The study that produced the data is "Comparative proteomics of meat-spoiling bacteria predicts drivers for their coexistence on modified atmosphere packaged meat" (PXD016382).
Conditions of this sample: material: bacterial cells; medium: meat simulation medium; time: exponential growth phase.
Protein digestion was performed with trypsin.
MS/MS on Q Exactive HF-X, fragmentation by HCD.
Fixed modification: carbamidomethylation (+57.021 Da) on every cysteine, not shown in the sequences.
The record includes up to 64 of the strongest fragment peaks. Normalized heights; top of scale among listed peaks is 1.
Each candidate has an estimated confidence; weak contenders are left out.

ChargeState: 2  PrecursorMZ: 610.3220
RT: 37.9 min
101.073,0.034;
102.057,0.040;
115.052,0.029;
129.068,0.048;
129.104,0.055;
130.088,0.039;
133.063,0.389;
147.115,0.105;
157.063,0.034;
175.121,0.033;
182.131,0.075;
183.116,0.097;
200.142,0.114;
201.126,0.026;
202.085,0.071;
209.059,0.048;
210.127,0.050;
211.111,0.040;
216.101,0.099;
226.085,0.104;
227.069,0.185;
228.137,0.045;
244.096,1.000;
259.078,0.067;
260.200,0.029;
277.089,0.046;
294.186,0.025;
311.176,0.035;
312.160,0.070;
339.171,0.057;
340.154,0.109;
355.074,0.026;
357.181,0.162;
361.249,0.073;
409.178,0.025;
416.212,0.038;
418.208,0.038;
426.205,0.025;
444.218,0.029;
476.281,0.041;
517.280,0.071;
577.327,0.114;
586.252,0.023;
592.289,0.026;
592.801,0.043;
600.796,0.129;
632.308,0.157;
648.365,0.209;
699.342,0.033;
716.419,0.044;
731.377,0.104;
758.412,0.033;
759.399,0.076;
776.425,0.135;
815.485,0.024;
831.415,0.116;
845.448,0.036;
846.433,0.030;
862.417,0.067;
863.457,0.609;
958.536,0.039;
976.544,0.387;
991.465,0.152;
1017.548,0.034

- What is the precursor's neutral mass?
  Neutral mass: 1218.629 Da; formula: (m/z − 1.00728) × 2.

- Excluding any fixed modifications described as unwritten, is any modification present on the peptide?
  None.

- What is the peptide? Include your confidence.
  DQLSQATDTIK
Probability: 0.99

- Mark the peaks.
  101.073 [Imm-Q] | 129.104 [y1-H2O] | 130.088 [y1-NH3] | 147.115 [y1] | 183.116 [internal LS-H2O] | 201.126 [internal LS] | 216.101 [a2] | 226.085 [b2-H2O] | 227.069 [b2-NH3] | 244.096 [b2] | 260.200 [y2] | 339.171 [b3-H2O] | 340.154 [b3-NH3] | 357.181 [b3] | 361.249 [y3] | 426.205 [b4-H2O] | 444.218 [b4] | 476.281 [y4] | 577.327 [y5] | 648.365 [y6] | 758.412 [y7-H2O] | 759.399 [y7-NH3] | 776.425 [y7] | 845.448 [y8-H2O] | 846.433 [y8-NH3] | 863.457 [y8] | 958.536 [y9-H2O] | 976.544 [y9]

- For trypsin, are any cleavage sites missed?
  Zero.

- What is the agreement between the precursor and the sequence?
  A theoretical m/z of 610.3119 puts the error at +16.6 ppm.